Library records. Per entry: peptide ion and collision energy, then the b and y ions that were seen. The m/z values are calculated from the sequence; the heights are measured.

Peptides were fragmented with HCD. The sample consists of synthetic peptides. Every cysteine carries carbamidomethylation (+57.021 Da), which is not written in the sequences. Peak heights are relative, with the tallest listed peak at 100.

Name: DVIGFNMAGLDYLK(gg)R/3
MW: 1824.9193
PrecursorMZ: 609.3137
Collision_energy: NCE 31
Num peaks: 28
175.119 17 y1
215.103 77 b2
265.674 1 y3++
328.187 8 b3
347.206 3 y4++
385.208 5 b4
404.719 2 y5++
417.257 19 y2
461.261 1 y6++
489.772 4 y7++
525.291 6 y8++
530.341 23 y3
532.277 2 b5
590.811 8 y9++
646.320 5 b6
647.832 14 y10++
693.404 33 y4
721.366 11 y11++
749.877 30 y12++
777.360 3 b7
806.419 35 y13++
808.431 59 y5
905.419 1 b9
921.515 18 y6
978.537 100 y7
1049.574 69 y8
1180.614 17 y9
1294.657 7 y10

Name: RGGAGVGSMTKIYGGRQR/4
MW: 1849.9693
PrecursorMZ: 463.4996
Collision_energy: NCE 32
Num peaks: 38
175.119 8 y1
200.109 1 b5++
249.643 3 b6++
271.151 2 b3
278.154 3 b7++
287.164 1 y5++
303.178 1 y2
321.670 3 b8++
326.526 3 y8+++
342.188 7 b4
360.209 7 y9+++
368.696 10 y6++
399.210 100 b5
403.889 10 y10+++
425.238 34 y7++
426.892 4 b13+++
432.900 15 y11+++
437.714 2 b10++
445.899 8 b14+++
451.907 27 y12+++
484.930 3 y13+++
489.286 39 y8++
498.278 22 b6
539.809 79 y9++
555.300 23 b7
558.303 1 b12++
565.630 1 y17+++
573.322 3 y5
605.330 30 y10++
639.835 3 b13++
642.332 19 b8
648.846 19 y11++
668.346 8 b14++
677.356 57 y12++
736.385 3 y6
773.372 4 b9
849.469 1 y7
874.420 2 b10

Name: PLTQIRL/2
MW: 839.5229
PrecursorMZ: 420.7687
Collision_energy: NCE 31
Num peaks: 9
132.102 3 y1
211.144 14 b2
288.203 4 y2
312.192 3 b3
355.221 6 b6++
401.287 5 y3
529.346 15 y4
630.393 100 y5
743.477 59 y6

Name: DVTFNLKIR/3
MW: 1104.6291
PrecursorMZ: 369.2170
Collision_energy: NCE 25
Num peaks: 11
175.119 5 y1
215.103 9 b2
288.203 6 y2
322.216 12 y5++
395.750 25 y6++
416.298 11 y3
446.274 100 y7++
495.808 1 y8++
529.382 9 y4
643.425 32 y5
790.493 2 y6